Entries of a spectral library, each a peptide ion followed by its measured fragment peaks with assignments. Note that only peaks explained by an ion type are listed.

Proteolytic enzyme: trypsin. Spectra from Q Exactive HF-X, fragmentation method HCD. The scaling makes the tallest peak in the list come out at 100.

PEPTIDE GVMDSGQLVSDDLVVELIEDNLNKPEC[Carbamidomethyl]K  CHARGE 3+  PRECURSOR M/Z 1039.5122
247.074 <37> (internal MD)
273.119 <23> (internal SGQ)
299.170 <14> (internal GQL)
307.142 <27> (y(2))
328.187 <14> (internal DLV)
334.106 <18> (internal MDS)
388.145 <23> (internal DSGQ)
490.193 <18> (b(5))
533.237 <95> (y(4))
661.329 <23> (y(5))
775.380 <22> (y(6))
788.356 <19> (b(8))
850.921 <17> (y(14)++)
851.426 <20> (y(14)++ isotope)
871.430 <23> (y(7)-NH3)
900.450 <14> (y(15)++)
1002.487 <32> (y(8))
1014.510 <22> (y(17)++)
1115.554 <100> (y(19)++)
1117.523 <40> (y(9))
1165.085 <83> (y(20)++)
1221.625 <74> (y(21)++)
1246.570 <68> (y(10))
1277.127 <19> (y(22)-NH3++)
1314.152 <18> (y(23)++)
1357.669 <29> (y(24)++)
1359.671 <54> (y(11))
1472.740 <47> (y(12))
1601.779 <60> (y(13))
1700.832 <71> (y(14))
1799.887 <20> (y(15))
Confidence: near certain, 99%

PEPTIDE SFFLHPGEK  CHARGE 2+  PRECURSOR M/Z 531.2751
84.045 <14> (imm(E-H2O))
84.081 <19> (imm(K-NH3))
86.097 <100> (imm(L/I))
102.055 <9> (imm(E))
110.071 <26> (imm(H))
120.081 <56> (imm(F))
129.102 <42> (y(1)-H2O)
130.086 <16> (y(1)-NH3)
147.112 <29> (y(1))
207.112 <91> (a(2))
235.107 <25> (b(2))
398.216 <10> (internal FLH)
414.221 <8> (y(7)++)
430.230 <43> (y(4))
567.287 <12> (y(5))
680.365 <9> (y(6))
827.429 <19> (y(7))
Confidence: near certain, 99%

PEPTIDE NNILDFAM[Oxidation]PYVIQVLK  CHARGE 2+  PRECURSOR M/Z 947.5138
136.075 <12> (imm(Y))
147.112 <8> (y(1))
201.098 <6> (a(2))
212.067 <16> (b(2)-NH3)
228.132 <7> (internal NI)
229.093 <100> (b(2))
314.180 <6> (a(3))
325.151 <8> (b(3)-NH3)
342.176 <66> (b(3))
360.190 <8> (internal PYV)
473.274 <7> (internal PYVI)
487.322 <11> (y(4))
553.259 <6> (b(5)-NH3)
570.286 <8> (b(5))
600.404 <13> (y(5))
601.335 <7> (internal PYVIQ)
959.593 <46> (y(8))
1106.620 <11> (y(9))
1113.659 <10> (y(10)-CH4SO)
1177.642 <10> (y(10))
1260.732 <6> (y(11)-CH4SO)
1324.708 <9> (y(11))
1439.740 <14> (y(12))
1488.833 <7> (y(13)-CH4SO)
1552.821 <11> (y(13))
Confidence: near certain, 99%